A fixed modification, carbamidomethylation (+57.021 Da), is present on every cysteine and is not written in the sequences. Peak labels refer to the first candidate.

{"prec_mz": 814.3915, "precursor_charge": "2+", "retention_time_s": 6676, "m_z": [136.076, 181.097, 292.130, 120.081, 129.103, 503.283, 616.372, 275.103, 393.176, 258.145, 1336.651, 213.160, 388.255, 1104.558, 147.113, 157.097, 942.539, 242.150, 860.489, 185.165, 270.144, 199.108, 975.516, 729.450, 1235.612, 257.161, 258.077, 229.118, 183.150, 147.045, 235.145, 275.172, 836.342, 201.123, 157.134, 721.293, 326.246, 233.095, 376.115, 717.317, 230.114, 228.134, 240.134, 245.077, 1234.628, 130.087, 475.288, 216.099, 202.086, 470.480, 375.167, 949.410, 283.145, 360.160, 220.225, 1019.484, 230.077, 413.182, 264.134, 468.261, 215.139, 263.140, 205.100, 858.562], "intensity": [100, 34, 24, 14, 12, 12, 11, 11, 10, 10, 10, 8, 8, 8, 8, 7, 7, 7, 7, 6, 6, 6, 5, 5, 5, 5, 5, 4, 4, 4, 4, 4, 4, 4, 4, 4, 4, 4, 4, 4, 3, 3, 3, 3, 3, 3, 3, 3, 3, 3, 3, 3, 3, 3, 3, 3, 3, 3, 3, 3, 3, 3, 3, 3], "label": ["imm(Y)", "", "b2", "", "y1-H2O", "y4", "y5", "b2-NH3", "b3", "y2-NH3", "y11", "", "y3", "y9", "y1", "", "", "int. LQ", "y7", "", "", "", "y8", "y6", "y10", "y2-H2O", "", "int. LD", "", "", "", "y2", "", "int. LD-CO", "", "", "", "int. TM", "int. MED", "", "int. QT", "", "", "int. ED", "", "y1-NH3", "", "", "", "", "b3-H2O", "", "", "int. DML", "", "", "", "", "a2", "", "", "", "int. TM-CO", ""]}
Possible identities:
#1 YQTMEDMLLDLQK, 99%
Elemental formula: C70H114N16O24S2; Precursor error: +3.1 ppm; Share of listed intensity explained: 63%; Bonds covered: 11 of 12; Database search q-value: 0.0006; Observed mass: 1626.768 Da

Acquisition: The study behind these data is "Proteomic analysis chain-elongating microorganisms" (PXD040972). Protein digestion was performed with trypsin. Measured on Q Exactive (HCD).